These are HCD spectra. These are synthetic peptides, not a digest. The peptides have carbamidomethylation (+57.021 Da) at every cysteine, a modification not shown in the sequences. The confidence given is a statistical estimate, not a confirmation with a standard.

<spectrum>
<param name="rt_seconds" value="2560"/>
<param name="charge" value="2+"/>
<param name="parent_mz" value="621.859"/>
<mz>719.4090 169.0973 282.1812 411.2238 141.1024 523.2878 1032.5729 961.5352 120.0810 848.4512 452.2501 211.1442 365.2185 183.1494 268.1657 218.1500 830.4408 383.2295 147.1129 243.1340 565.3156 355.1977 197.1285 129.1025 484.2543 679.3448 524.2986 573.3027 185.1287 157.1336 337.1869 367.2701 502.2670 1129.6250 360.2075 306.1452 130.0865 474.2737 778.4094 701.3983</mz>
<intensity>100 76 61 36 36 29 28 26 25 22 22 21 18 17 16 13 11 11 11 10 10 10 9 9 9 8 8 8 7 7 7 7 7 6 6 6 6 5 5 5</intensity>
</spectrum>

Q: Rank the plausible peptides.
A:
  IPALEPVASFAK: 99%

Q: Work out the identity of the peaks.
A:
| m/z | ion |
|---|---|
| 120.08 | imm(F) |
| 129.10 | y1-H2O+ |
| 130.09 | y1-NH3+ |
| 141.10 | int. PA-CO |
| 147.11 | y1+ |
| 157.13 | int. AL-CO |
| 169.10 | int. PA |
| 183.15 | a2+ |
| 185.13 | int. AL |
| 197.13 | int. PV |
| 211.14 | b2+ |
| 218.15 | y2+ |
| 243.13 | int. LE |
| 268.17 | int. PVA |
| 282.18 | b3+ |
| 306.15 | int. ASF |
| 355.20 | int. PVAS |
| 360.21 | y7++ |
| 365.22 | y3+ |
| 411.22 | int. PALE |
| 452.25 | y4+ |
| 502.27 | int. PVASF |
| 523.29 | y5+ |
| 565.32 | y11++ |
| 573.30 | int. PVASFA |
| 701.40 | y7-H2O+ |
| 719.41 | y7+ |
| 830.44 | y8-H2O+ |
| 848.45 | y8+ |
| 961.54 | y9+ |
| 1032.57 | y10+ |
| 1129.63 | y11+ |